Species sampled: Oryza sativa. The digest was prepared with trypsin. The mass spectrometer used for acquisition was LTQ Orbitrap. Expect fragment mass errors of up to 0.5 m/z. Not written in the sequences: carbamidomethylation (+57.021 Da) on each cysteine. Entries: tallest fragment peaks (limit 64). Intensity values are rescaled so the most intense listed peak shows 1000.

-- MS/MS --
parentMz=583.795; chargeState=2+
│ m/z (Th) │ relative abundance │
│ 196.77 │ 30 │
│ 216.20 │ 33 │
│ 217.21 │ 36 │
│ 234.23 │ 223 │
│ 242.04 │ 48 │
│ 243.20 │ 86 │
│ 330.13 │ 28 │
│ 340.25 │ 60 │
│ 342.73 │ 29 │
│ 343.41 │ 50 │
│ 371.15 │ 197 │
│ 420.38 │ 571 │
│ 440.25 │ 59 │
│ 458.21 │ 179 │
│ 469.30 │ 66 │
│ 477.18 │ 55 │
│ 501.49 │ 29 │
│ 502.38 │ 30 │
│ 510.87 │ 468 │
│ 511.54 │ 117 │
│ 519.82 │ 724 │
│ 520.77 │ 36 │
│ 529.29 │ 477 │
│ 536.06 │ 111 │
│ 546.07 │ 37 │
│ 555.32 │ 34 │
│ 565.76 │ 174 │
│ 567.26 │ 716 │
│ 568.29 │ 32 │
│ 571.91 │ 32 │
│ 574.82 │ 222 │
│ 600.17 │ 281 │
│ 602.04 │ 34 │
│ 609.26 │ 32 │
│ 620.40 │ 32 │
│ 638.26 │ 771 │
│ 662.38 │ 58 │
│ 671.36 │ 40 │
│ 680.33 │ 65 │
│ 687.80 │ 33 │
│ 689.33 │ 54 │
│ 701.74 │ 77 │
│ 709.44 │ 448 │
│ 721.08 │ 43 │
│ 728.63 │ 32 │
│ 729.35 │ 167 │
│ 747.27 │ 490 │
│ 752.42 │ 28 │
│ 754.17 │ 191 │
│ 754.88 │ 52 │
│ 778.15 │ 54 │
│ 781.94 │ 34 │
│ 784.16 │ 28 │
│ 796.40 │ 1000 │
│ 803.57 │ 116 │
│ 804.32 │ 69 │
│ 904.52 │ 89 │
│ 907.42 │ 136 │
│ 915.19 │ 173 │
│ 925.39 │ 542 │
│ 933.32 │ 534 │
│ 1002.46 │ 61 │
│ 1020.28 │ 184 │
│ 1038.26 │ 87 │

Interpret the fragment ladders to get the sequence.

The neutral mass of the precursor (m/z 583.795, 2+) is 1165.575 Da.

y fragments, read from the C-terminus, starting with one water and one proton (19.018):
y2 234.23: +215.21 = possibly K/Q + S, or N + T (order not shown)
y3 420.38: +186.15 = W
y4 567.26: +146.88 = F
y5 638.26: +71.00 = A
y6 709.44: +71.18 = A
y7 796.40: +86.96 = S
y8 925.39: +128.99 = E
y9 1038.26: +112.87 = L/I
Beyond the last y ion, up to the whole peptide (MH+): 128.32 = possibly K/Q, or A + G (order not shown)

From a start of one proton (1.007), the b ions read from the N-terminal end:
b 242.04: +241.03 = possibly K/Q + L/I (order not shown)
b 371.15: +129.11 = E
b 458.21: +87.06 = S
b 529.29: +71.08 = A
b 600.17: +70.88 = A
b 747.27: +147.10 = F
b 933.32: +186.05 = W
b 1020.28: +86.96 = S
From the end of the b ladder to the whole peptide (MH+, less water): 128.29 = K/Q

These singly charged ions give only part of the sequence: [128.32]LESAAFWS(K/Q). I and L are not distinguished.

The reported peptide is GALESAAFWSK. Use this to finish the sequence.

128.32 = GA (calculated 128.059)
Its calculated mass is 1165.577 Da, and the precursor gives 1165.575.

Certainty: firm, 99%
Identified fragments: 216.20 [y2-H2O] | 217.21 [y2-NH3] | 234.23 [y2] | 242.04 [b3] | 371.15 [b4] | 420.38 [y3] | 440.25 [b5-H2O] | 458.21 [b5] | 519.82 [y9^2] | 529.29 [b6] | 555.32 [y10^2] | 567.26 [y4] | 568.29 [y4 M+1] | 574.82 [precursor-H2O^2] | 600.17 [b7] | 620.40 [y5-H2O] | 638.26 [y5] | 709.44 [y6] | 729.35 [b8-H2O] | 747.27 [b8] | 796.40 [y7] | 907.42 [y8-H2O] | 925.39 [y8] | 933.32 [b9] | 1002.46 [b10-H2O] | 1020.28 [b10] | 1038.26 [y9]